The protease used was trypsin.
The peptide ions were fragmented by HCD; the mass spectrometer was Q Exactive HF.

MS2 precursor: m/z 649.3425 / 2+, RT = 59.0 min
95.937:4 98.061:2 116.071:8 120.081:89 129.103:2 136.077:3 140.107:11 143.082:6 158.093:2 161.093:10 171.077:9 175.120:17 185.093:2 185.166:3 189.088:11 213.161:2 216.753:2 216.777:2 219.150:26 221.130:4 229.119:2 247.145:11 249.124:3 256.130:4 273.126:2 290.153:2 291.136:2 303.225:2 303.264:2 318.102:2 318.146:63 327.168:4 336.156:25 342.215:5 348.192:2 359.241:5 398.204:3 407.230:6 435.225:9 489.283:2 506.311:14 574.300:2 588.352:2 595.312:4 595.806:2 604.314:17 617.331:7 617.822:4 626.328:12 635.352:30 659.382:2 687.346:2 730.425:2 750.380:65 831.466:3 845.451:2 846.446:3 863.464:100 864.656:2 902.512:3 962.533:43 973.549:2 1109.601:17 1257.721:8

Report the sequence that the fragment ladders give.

The neutral mass calculated from the precursor m/z 649.3425 and charge 2+ is 1296.670 Da.

Start at 19.018 (water plus a proton) and follow the y series from the C-terminus:
y1 175.120: +156.102 = R
y 359.241: +184.121 = a gap that fits A + L/I (order open)
y 506.311: +147.070 = F
y 635.352: +129.041 = E
y 750.380: +115.028 = D
y 863.464: +113.084 = L/I
y 962.533: +99.069 = V
y 1109.601: +147.068 = F
Final y -> MH+: 188.08 = a gap that fits G + M, or S + T (order open)

Take a proton (1.007) as the start and read the b series from the N-terminus:
b2 189.088: +188.081 = a gap that fits G + M, or S + T (order open)
b3 336.156: +147.068 = F
b4 435.225: +99.069 = V

Putting the steps together: [188.081]FVLDEF[184.121]R. This is not a full sequence. Leu and Ile weigh the same, so both are written L.

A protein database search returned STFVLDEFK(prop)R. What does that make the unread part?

Gap 188.081 -> ST (188.080)
Gap 184.121 -> K(prop) (184.121)
The whole peptide comes to 1296.671 Da, against 1296.670 measured.

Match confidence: probable, 90%
Peak annotations: 120.081 imm(F), 158.093 y1-NH3, 161.093 a2, 171.077 b2-H2O, 175.120 y1, 185.166 VL-CO internal, 189.088 b2, 213.161 VL internal, 219.150 FV-CO internal, 221.130 TF-CO internal, 229.119 LD internal, 247.145 FV internal, 249.124 TF internal, 318.146 b3-H2O, 336.156 b3, 342.215 y2-NH3, 348.192 TFV internal, 359.241 y2, 407.230 a4, 435.225 b4, 489.283 y3-NH3, 506.311 y3, 635.352 y4, 750.380 y5, 845.451 y6-H2O, 846.446 y6-NH3, 863.464 y6, 962.533 y7, 1109.601 y8